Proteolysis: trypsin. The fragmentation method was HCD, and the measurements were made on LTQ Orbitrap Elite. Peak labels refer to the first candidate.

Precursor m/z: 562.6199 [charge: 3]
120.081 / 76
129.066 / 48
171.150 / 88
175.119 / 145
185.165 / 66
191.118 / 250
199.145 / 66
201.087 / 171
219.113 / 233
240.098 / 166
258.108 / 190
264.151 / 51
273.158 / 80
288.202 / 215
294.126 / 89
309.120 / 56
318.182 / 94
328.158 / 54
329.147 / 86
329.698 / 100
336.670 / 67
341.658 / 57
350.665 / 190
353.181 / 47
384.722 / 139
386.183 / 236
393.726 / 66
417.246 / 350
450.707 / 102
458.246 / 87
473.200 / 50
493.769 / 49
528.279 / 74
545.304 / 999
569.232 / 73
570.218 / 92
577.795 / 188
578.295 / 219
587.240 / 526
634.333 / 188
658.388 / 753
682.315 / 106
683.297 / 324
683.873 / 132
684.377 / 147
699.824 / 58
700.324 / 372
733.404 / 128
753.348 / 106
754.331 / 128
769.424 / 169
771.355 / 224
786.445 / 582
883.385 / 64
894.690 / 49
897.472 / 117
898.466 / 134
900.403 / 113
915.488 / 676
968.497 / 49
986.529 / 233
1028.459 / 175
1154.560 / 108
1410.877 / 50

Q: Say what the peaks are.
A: 175.119 y1; 288.202 y2; 417.246 y3; 545.304 y4; 273.158 y4²⁺; 658.388 y5; 329.698 y5²⁺; 786.445 y6; 393.726 y6²⁺; 915.488 y7; 458.246 y7²⁺; 986.529 y8; 493.769 y8²⁺; 473.200 b4; 587.240 b5; 700.324 b6; 771.355 b7; 900.403 b8; 1028.459 b9; 528.279 y4-NH3; 264.151 y4-H2O²⁺; 769.424 y6-NH3; 384.722 y6-H2O²⁺; 897.472 y7-H2O; 898.466 y7-NH3; 569.232 b5-H2O; 570.218 b5-NH3; 682.315 b6-H2O; 683.297 b6-NH3; 753.348 b7-H2O; 754.331 b7-NH3; 883.385 b8-NH3; 201.087 internal AE; 240.098 internal QE-H2O; 258.108 internal QE; 329.147 internal AEQ

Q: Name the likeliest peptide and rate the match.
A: QSQENLAEQLQELR
Certainty: almost certain

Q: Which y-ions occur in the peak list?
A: y1, y2, y3, y4, y5, y6, y7 and y8.

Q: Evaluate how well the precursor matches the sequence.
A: Using the theoretical m/z of 562.6200, one obtains an error of -0.1 ppm.

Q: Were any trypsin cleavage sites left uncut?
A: Missed cleavages: none.